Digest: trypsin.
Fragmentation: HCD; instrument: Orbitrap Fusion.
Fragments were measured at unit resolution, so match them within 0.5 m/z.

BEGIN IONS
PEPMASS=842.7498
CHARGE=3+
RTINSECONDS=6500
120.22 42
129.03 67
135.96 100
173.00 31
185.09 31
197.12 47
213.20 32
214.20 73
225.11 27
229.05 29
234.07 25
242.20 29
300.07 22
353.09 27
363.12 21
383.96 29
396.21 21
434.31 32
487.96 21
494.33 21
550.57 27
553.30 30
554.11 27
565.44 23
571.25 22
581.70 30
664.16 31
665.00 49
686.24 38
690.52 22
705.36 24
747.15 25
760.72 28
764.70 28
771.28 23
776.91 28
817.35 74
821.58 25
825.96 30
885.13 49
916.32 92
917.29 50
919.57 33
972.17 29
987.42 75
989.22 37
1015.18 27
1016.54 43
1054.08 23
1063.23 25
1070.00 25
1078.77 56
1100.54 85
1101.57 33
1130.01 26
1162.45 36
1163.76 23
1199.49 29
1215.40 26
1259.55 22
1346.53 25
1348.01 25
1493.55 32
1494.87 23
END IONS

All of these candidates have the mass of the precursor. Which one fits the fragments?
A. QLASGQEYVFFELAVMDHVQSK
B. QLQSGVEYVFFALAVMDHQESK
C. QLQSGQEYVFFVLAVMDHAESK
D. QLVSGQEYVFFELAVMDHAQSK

C, sequence QLQSGQEYVFFVLAVMDHAESK. Totals of matched b and y ions: 4 for A, 5 for B, 18 for C and 4 for D.

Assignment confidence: 99%
Ion assignments: 120.22: immonium F, 129.03: y1-18, 135.96: immonium Y, 214.20: a2, 225.11: b2-17, 229.05: b4^2, 234.07: y2, 242.20: b2, 353.09: b3-17, 363.12: y3, 434.31: y4, 494.33: y9^2, 571.25: y5, 664.16: b11^2, 686.24: y6, 747.15: y13^2, 771.28: b7, 817.35: y7, 916.32: y8, 917.29: y8 13C, 987.42: y9, 1070.00: y19-18^2, 1078.77: y19^2, 1100.54: y10, 1101.57: y10 13C, 1199.49: y11 or y21^2, 1346.53: y12